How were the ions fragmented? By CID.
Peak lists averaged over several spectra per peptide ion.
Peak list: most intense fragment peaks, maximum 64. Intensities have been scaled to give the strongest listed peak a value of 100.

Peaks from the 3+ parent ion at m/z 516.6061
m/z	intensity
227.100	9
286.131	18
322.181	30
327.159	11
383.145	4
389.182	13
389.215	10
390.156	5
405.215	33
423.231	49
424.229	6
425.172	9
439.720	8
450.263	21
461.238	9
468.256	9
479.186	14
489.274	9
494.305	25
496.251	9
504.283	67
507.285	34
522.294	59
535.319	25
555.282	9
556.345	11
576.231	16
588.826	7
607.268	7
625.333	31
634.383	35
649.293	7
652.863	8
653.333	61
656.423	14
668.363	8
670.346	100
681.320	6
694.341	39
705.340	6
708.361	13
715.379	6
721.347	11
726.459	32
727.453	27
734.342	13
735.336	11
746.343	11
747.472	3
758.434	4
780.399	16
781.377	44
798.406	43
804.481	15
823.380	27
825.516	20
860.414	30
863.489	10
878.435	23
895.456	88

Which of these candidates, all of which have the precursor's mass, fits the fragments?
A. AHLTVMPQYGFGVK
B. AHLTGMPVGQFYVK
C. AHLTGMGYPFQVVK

Option A.

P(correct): 99%
Annotated peaks:
- b3, 322.181
- y6-NH3++, 327.159
- PQY internal, 389.182
- b4-H2O, 405.215
- b4, 423.231
- b4 isotope, 424.229
- YGFG internal, 425.172
- b8++, 439.720
- y4, 450.263
- a5, 494.305
- b5-H2O, 504.283
- y5, 507.285
- b5, 522.294
- a6, 625.333
- b6, 653.333
- y6, 670.346
- y7-NH3, 781.377
- y7, 798.406
- b8-H2O, 860.414
- b8, 878.435
- y8, 895.456